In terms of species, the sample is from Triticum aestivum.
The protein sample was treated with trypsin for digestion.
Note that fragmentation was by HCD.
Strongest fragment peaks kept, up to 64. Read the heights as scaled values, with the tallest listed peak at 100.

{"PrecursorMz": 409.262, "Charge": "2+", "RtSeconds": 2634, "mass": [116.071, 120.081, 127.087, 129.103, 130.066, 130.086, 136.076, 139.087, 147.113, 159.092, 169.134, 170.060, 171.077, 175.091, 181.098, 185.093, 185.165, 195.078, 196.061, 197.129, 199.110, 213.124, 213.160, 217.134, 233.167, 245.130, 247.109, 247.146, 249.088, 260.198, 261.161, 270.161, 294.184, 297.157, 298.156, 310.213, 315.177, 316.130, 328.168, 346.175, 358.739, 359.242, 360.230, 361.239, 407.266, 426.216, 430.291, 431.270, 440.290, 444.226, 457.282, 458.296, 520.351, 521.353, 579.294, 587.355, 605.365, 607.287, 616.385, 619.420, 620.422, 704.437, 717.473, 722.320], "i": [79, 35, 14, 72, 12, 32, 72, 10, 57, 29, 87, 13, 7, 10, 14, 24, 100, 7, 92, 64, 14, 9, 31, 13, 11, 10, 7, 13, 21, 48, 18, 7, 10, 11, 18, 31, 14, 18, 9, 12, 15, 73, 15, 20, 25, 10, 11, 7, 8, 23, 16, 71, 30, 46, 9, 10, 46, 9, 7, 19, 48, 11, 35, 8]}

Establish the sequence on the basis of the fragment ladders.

Precursor: m/z 409.262; charge: 2+; neutral mass: 816.509 Da.

y ladder, read from the C-terminal end, beginning with water plus a proton (19.018):
y1 147.113: +128.095 = K
y2 260.198: +113.085 = L/I
y4 458.296: +198.098 = maybe P + T; order not shown
y5 605.365: +147.069 = F
y6 704.437: +99.072 = V
MH+ exceeds the last y ion by 113.08, corresponding to L/I

Series: b; read from: N-terminus; start: a proton (1.007):
b2 213.160: +212.153 = maybe L/I + V; order not shown
b3 360.230: +147.070 = F
b4 457.282: +97.052 = P
Between the last b ion and the whole peptide (MH+ - H2O): 342.22 = a gap of unknown composition

Across the two ladders, b 457.282 to the complement of y 260.198: 101.04 = T

The matching sequence is LVFPTLK, which has a calculated mass of 816.511 Da. Note that the steps do not separate L from I.

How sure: 0.99
Fragment matches:
120.081  imm(F)
129.103  y1-H2O
130.086  y1-NH3
147.113  y1
185.165  a2
213.160  b2
260.198  y2
294.184  y5-H2O(2+)
328.168  FPT-H2O internal
346.175  FPT internal
360.230  b3
440.290  y4-H2O
457.282  b4
458.296  y4
587.355  y5-H2O
605.365  y5
704.437  y6